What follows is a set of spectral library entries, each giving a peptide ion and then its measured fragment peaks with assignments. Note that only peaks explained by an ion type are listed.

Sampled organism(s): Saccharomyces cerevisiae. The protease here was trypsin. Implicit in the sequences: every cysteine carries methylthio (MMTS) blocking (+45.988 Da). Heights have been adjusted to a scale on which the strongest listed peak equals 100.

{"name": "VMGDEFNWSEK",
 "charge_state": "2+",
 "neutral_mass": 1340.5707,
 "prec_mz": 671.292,
 "ms2": [[104.053,22,"imm(M)"],[120.081,14,"imm(F)"],[129.103,12,"y1-H2O"],[147.113,12,"y1"],[203.122,100,"a2"],[231.117,22,"b2"],[363.190,15,"y3"],[549.268,25,"y4"],[663.311,18,"y5"],[810.381,20,"y6"],[939.424,15,"y7"],[1054.454,12,"y8"],[1111.473,100,"y9"],[1242.515,25,"y10"]]}
Match probability: 99%

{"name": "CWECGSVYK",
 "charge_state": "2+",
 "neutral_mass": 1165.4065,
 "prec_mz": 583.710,
 "ms2": [[102.055,9,"imm(E)"],[122.010,18,"a1"],[129.103,19,"y1-H2O"],[130.087,11,"y1-NH3"],[136.076,16,"imm(Y)"],[147.113,25,"y1"],[159.092,25,"imm(W)"],[276.048,4,"internal-CGS-H2O"],[292.167,6,"y2-H2O"],[294.060,5,"internal-CGS"],[308.090,100,"a2"],[310.178,51,"y2"],[316.131,4,"internal-WE"],[336.085,32,"b2"],[393.127,4,"internal-CGSV"],[409.248,7,"y3"],[423.103,7,"internal-ECGS"],[496.279,5,"y4"],[500.702,6,"y8-NH3++"],[553.301,18,"y5"],[702.298,50,"y6"],[813.331,22,"y7-H2O"],[831.341,90,"y7"],[1017.422,5,"y8"]]}
Match probability: 99%

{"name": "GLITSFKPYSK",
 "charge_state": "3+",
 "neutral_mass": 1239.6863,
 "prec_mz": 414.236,
 "ms2": [[120.081,10,"imm(F)"],[129.103,23,"y1-H2O"],[130.087,5,"y1-NH3"],[136.076,100,"imm(Y)"],[143.118,87,"a2"],[147.113,9,"y1"],[161.094,6,"internal-TS-CO"],[171.113,15,"b2"],[187.145,14,"internal-IT-CO"],[189.088,4,"internal-TS"],[197.130,3,"internal-IT-H2O"],[215.140,9,"internal-IT"],[223.109,7,"internal-YS-CO"],[233.093,11,"internal-YS-H2O"],[234.146,7,"y2"],[251.105,5,"internal-YS"],[276.170,4,"internal-FK"],[348.157,2,"internal-PYS"],[385.216,5,"y6++"],[397.211,3,"y3"],[428.734,14,"y7++"],[470.255,4,"y8-H2O++"],[476.254,4,"y4-H2O"],[479.258,30,"y8++"],[494.263,35,"y4"],[535.797,10,"y9++"],[604.345,3,"y5-H2O"],[622.358,11,"y5"],[769.428,9,"y6"],[856.460,21,"y7"],[957.506,13,"y8"]]}
Match probability: 99%

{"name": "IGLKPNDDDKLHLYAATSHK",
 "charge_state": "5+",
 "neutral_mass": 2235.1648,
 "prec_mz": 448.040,
 "ms2": [[110.072,26,"imm(H)"],[129.103,100,"y1-H2O"],[130.087,6,"y1-NH3"],[136.076,41,"imm(Y)"],[143.118,32,"a2"],[147.113,9,"y1"],[171.114,10,"b2"],[266.162,4,"y2-H2O"],[284.170,7,"y2"],[371.204,10,"y3"],[442.159,4,"internal-PNDD"],[461.922,4,"y12+++"],[472.252,15,"y4"],[525.273,6,"y5-H2O"],[543.292,17,"y5"],[596.319,6,"y6-H2O"],[608.970,23,"y16+++"],[614.327,26,"y6"],[651.673,13,"b18+++"],[673.859,18,"b12++"],[730.404,5,"b13++"],[777.395,21,"y7"],[807.405,4,"y14++"],[864.429,4,"y15++"],[864.929,6,"y15++ M+1"],[890.478,4,"y8"]]}
Match probability: 99%